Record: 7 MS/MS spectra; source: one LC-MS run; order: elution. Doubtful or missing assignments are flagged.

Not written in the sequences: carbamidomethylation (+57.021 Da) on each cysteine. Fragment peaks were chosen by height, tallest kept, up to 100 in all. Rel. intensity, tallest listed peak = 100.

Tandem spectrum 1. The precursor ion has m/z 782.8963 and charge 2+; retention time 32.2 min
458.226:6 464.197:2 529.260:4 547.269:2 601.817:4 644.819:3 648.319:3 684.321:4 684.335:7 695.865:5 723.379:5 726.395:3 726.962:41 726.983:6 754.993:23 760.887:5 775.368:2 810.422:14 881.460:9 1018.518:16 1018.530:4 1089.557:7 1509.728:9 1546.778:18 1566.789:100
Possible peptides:
1. SSSTLAHASSTTSLSK 90%
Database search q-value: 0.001
Measured neutral mass: 1563.778 Da
Residues the ladder does not order: S3-T4, S9-K16
Fragment assignments: 1018.518 -> y10 | 810.422 -> y8 | 881.460 -> y9 | 684.335 -> b7 | 1089.557 -> y11 | 458.226 -> b5-H2O | 695.865 -> y14++ | 529.260 -> b6-H2O | 601.817 -> y12++ | 547.269 -> b6

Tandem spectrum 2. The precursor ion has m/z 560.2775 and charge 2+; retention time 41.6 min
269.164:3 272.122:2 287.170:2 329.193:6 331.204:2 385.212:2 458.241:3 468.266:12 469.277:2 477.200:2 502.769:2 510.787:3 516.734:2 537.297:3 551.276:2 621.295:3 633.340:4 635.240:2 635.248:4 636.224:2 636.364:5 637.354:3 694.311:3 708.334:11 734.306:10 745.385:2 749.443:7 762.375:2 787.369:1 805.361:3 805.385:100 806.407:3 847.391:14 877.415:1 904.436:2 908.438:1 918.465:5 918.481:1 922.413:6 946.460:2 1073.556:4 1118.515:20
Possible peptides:
1. GGSLPSYEPGR 50%
2. GGSIPSYEPGR 50%
Measured neutral mass: 1118.540 Da
Fragment assignments for the first candidate: 805.385 -> y7 | 708.334 -> y6 | 329.193 -> y3 | 918.465 -> y8 | 621.295 -> y5 | 458.241 -> y4 | 551.276 -> parent-H2O++ | 477.200 -> internal-PSYE | 787.369 -> y7-H2O

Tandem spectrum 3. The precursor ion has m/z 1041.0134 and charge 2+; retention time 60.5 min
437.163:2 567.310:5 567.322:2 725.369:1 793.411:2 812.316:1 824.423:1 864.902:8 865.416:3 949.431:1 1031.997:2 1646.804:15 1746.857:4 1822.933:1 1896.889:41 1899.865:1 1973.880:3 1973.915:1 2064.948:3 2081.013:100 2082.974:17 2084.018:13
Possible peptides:
1. ALPAPVDEGEVYDSAPPEPK 90%
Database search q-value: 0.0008
Measured neutral mass: 2080.012 Da
Residues the ladder does not order: A1-L2, P3-A4, P5-E8, G9-A15, P16-K20
Fragment assignments: 2081.013 -> parent | 1896.889 -> y18 | 864.902 -> y16++ | 567.310 -> y5 | 1031.997 -> parent-H2O++ | 793.411 -> b8

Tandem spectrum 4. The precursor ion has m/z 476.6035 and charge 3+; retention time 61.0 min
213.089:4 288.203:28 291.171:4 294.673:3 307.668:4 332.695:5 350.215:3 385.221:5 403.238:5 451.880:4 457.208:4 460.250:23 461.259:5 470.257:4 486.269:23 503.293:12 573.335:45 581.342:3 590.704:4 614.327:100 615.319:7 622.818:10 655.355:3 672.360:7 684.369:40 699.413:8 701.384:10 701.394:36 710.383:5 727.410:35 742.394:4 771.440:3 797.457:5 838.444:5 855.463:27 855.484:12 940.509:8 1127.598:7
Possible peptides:
1. TRLDQLQLGDIR 99%
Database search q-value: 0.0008
Measured neutral mass: 1426.789 Da
Residues the ladder does not order: T1-D4, G9-D10, I11-R12
Fragment assignments: 614.327 -> b5 | 573.335 -> y5 | 684.369 -> y6-NH3 | 701.394 -> y6 | 727.410 -> b6 | 288.203 -> y2 | 855.463 -> b7 | 460.250 -> y4 | 486.269 -> b4 | 699.413 -> a6 | 710.383 -> b6-NH3 | 838.444 -> b7-NH3 | 797.457 -> y7-NH3 | 385.221 -> y3-H2O | 470.257 -> internal-LDQL | 307.668 -> b5++ | 655.355 -> y11-NH3++

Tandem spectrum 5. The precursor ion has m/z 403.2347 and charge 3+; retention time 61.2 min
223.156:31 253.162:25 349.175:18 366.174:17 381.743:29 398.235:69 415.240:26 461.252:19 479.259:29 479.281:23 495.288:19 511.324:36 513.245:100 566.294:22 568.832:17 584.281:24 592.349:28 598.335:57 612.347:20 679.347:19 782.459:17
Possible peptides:
1. AFEVHILPPGK 99%
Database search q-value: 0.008
Measured neutral mass: 1206.682 Da
Residues the ladder does not order: E3-H5, P8-K11
Fragment assignments: 513.245 -> internal-FEVH | 398.235 -> y4 | 511.324 -> y5 | 479.259 -> internal-EVHI | 584.281 -> b5 | 495.288 -> y9++ | 679.347 -> b6-H2O | 568.832 -> y10++ | 366.174 -> internal-EVH

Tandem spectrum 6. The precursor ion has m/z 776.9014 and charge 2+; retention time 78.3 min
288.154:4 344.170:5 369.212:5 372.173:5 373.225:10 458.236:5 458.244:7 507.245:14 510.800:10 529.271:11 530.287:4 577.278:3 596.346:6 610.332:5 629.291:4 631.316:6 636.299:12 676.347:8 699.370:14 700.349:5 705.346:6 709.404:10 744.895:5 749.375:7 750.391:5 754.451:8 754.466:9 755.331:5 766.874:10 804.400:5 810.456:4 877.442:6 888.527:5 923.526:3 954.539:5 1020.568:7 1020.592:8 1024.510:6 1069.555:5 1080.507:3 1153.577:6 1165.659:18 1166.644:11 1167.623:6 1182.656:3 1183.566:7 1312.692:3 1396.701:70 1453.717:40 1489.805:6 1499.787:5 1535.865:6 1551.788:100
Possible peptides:
1. VGPFGAFQLGADM[Oxidation]VK 99%
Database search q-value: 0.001
Measured neutral mass: 1551.788 Da
Residues the ladder does not order: P3-G5, G10-K15
Fragment assignments: 1396.701 -> y13 | 1453.717 -> y14 | 636.299 -> y6 | 529.271 -> b6 | 676.347 -> b7 | 458.244 -> b5 | 749.375 -> y7 | 1024.510 -> y9 | 877.442 -> y8 | 804.400 -> b8 | 744.895 -> parent-CH4SO++

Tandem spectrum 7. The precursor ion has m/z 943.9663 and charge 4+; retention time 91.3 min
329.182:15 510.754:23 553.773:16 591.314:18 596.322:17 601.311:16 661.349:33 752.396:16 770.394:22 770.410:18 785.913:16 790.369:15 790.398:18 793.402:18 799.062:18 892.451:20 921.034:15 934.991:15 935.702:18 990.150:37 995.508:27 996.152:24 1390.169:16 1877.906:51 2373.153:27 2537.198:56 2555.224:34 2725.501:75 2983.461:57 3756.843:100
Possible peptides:
1. GPGSLSATVPQPVTYEWEKDFTYLSQTEAGDVTAK 60%
Measured neutral mass: 3771.836 Da
Fragment assignments: 2983.461 -> b27 | 2537.198 -> b23-NH3 | 661.349 -> y7 | 995.508 -> b11 | 2373.153 -> b22-H2O | 790.398 -> y8 | 770.410 -> b9 | 553.773 -> y11++ | 601.311 -> y12-H2O++ | 752.396 -> b9-H2O | 329.182 -> internal-LSQ

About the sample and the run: Septimatrevirus and Pbunavirus phages were isolated and characterized for host range against carbapenem-resistant Pseudomonas aeruginosa, cytotoxicity and cocktail stability. Proteomics was used to characterize a purified phage preparation (virion proteins); a single run is deposited. Proteolytic enzyme: trypsin. The mass spectrometer used for acquisition was timsTOF HT.